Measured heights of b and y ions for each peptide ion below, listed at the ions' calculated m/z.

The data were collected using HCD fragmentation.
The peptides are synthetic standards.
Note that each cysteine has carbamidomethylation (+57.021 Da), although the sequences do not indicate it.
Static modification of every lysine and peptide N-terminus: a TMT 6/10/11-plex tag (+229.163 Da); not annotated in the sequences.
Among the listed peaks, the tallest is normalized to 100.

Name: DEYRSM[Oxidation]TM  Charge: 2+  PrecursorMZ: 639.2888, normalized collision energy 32
150.058: 25.00 [y1]
251.106: 46.00 [y2]
345.197: 66.99 [b1]
397.206: 54.98 [b4++]
440.722: 32.01 [b5++]
474.240: 100.00 [b2]
514.239: 15.00 [b6++]
564.763: 20.00 [b7++]
637.303: 41.99 [b3]
793.404: 12.00 [b4]
804.338: 35.01 [y6]
933.380: 32.01 [y7]

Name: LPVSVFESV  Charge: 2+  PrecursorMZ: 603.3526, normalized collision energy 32
118.086: 11.00 [y1]
205.118: 37.99 [y2]
334.161: 2.00 [y3]
343.254: 22.00 [b1]
440.307: 1.00 [b2]
481.229: 1.00 [y4]
539.375: 11.00 [b3]
626.407: 41.99 [b4]
725.476: 100.00 [b5]
872.544: 31.01 [b6]
1001.587: 25.00 [b7]
1088.619: 2.00 [b8]

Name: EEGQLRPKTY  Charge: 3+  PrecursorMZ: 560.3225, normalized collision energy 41
182.081: 6.00 [y1]
283.129: 5.00 [y2]
359.213: 28.00 [b1]
369.223: 3.00 [y4++]
447.274: 2.00 [y5++]
471.764: 20.00 [b6++]
488.255: 32.01 [b2]
503.816: 4.00 [y6++]
520.290: 2.00 [b7++]
545.277: 37.99 [b3]
596.356: 26.00 [y8++]
640.387: 18.01 [y3]
660.877: 25.00 [y9++]
673.335: 81.01 [b4]
737.440: 100.00 [y4]
786.419: 21.00 [b5]
893.541: 2.00 [y5]
942.521: 3.00 [b6]
1039.573: 2.00 [b7]

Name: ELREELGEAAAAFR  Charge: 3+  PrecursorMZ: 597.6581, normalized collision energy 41
175.119: 100.00 [y1]
314.703: 21.00 [b3++]
322.187: 10.00 [y2]
359.213: 37.99 [b1]
379.224: 11.00 [b4++]
393.224: 16.00 [y3]
443.745: 29.00 [b5++]
464.262: 29.00 [y4]
472.297: 25.00 [b2]
500.287: 7.00 [b6++]
528.798: 14.00 [b7++]
535.299: 34.01 [y5]
593.319: 81.01 [b8++]
606.336: 60.01 [y6]
628.838: 87.01 [b9++]
660.339: 3.00 [y12++]
664.356: 93.99 [b10++]
699.875: 52.00 [b11++]
716.881: 32.01 [y13++]
735.378: 31.01 [y7]
757.441: 2.00 [b4]
792.400: 71.00 [y8]
808.928: 8.00 [b13++]
886.483: 3.00 [b5]
905.484: 30.00 [y9]
1034.526: 12.00 [y10]
1163.569: 13.00 [y11]
1185.631: 6.00 [b8]
1256.668: 3.00 [b9]
1327.706: 4.00 [b10]
1398.743: 2.00 [b11]

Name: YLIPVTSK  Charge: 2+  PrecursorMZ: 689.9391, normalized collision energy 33
376.276: 7.00 [y1]
380.742: 2.00 [y5++]
393.234: 29.00 [b1]
463.308: 9.00 [y2]
506.318: 60.01 [b2]
564.355: 14.00 [y3]
619.402: 68.99 [b3]
663.424: 3.00 [y4]
716.454: 3.00 [b4]
760.477: 100.00 [y5]
815.523: 3.00 [b5]
873.561: 12.00 [y6]
916.570: 1.00 [b6]
986.645: 7.00 [y7]

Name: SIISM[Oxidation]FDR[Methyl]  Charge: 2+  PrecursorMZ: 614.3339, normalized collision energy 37
189.135: 100.00 [y1]
304.162: 4.00 [y2]
317.202: 27.00 [b1]
430.286: 32.01 [b2]
451.230: 6.00 [y3]
543.370: 32.01 [b3]
630.402: 21.00 [b4]
685.297: 2.00 [y5]
777.438: 5.00 [b5]
798.381: 2.00 [y6]
911.466: 1.00 [y7]
924.506: 2.00 [b6]
1039.533: 6.00 [b7]

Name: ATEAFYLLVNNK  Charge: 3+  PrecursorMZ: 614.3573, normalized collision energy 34
302.684: 3.00 [y3++]
352.219: 2.00 [y4++]
376.276: 24.00 [y1]
402.255: 1.00 [b2]
490.319: 35.01 [y2]
531.298: 4.00 [b3]
602.335: 25.00 [b4]
604.362: 100.00 [y3]
703.430: 50.98 [y4]
749.403: 89.01 [b5]
816.514: 17.00 [y5]
912.466: 93.99 [b6]
929.598: 4.00 [y6]
1025.551: 50.98 [b7]
1138.635: 8.00 [b8]

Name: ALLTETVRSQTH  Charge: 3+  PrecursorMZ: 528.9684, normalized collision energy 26
156.077: 39.99 [y1]
414.720: 6.67 [y7++]
527.375: 6.67 [b3]
664.890: 26.66 [b10++]
715.414: 100.00 [b11++]
757.466: 6.67 [b5]

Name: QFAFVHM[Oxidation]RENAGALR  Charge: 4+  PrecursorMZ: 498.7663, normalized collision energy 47
120.081: 100.00 [immonium F]
175.119: 32.01 [y1]
288.203: 4.00 [y2]
358.229: 79.00 [b1]
359.240: 13.00 [y3]
416.262: 10.00 [y4]
443.746: 5.00 [y8++]
487.299: 5.00 [y5]
505.297: 52.98 [b2]
545.275: 6.00 [b12+++]
553.786: 14.00 [b7++]
576.334: 40.99 [b3]
601.342: 5.00 [y6]
723.403: 9.00 [b4]
730.384: 5.00 [y7]
822.471: 2.00 [b5]

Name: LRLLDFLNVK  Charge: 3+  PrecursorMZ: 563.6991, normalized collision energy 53
250.181: 40.99 [b2++]
306.723: 7.00 [b3++]
343.254: 21.00 [b1]
363.265: 7.00 [b4++]
376.276: 56.98 [y1]
420.779: 100.00 [b5++]
475.344: 17.00 [y2]
494.313: 5.00 [b6++]
499.355: 9.00 [b2]
550.855: 2.00 [b7++]
589.387: 13.00 [y3]
607.877: 2.00 [b8++]
612.439: 4.00 [b3]
702.471: 2.00 [y4]
725.523: 5.00 [b4]
840.550: 25.00 [b5]
849.540: 2.00 [y5]
987.619: 3.00 [b6]